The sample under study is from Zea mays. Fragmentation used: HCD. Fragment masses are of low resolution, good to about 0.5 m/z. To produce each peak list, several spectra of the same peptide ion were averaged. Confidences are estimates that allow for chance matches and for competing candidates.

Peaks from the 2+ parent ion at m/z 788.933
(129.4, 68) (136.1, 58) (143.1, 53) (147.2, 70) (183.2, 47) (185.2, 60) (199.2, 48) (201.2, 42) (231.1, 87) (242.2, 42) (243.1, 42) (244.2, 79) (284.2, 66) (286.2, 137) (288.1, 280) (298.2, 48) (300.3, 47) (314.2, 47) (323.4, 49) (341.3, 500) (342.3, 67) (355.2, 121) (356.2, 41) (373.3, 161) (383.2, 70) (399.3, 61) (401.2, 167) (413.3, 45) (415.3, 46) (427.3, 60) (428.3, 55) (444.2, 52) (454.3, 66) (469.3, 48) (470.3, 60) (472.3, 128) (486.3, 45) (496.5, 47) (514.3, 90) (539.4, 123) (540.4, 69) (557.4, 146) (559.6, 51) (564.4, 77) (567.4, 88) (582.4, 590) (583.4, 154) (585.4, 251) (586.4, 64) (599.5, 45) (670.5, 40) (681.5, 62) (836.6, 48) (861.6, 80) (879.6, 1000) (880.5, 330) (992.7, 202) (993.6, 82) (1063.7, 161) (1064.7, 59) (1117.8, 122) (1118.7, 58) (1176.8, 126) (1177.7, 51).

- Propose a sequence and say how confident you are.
  DDGILAIPTVPGSPPK (firm)

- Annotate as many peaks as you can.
  y1 = 147.2, b2 = 231.1, y2 = 244.2, b3 = 288.1, y3-18 = 323.4, y3 = 341.3, a4 = 373.3, b4-18 = 383.2, b4 = 401.2, y4 = 428.3, a5 = 486.3, b5 = 514.3, a6 = 557.4, y6-18 = 564.4, b6-18 = 567.4, y6 = 582.4, y6 isotope = 583.4, b6 = 585.4, b6 isotope = 586.4, a7 = 670.5, y7 = 681.5, y9-18 = 861.6, y9 = 879.6, y9 isotope = 880.5, y10 = 992.7, y10 isotope = 993.6, y11 = 1063.7, y12 = 1176.8, y12 isotope = 1177.7

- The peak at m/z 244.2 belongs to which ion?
  That's y2 at m/z 244.2, in other words the last 2 residues (PK), charge 1+.

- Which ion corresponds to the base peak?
  The ion y9 accounts for m/z 879.6: the last 9 residues (PTVPGSPPK), charge 1+.

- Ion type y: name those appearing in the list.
  y1, y2, y3, y4, y6, y7, y9, y10, y11 and y12.

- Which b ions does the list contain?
  b2, b3, b4, b5 and b6.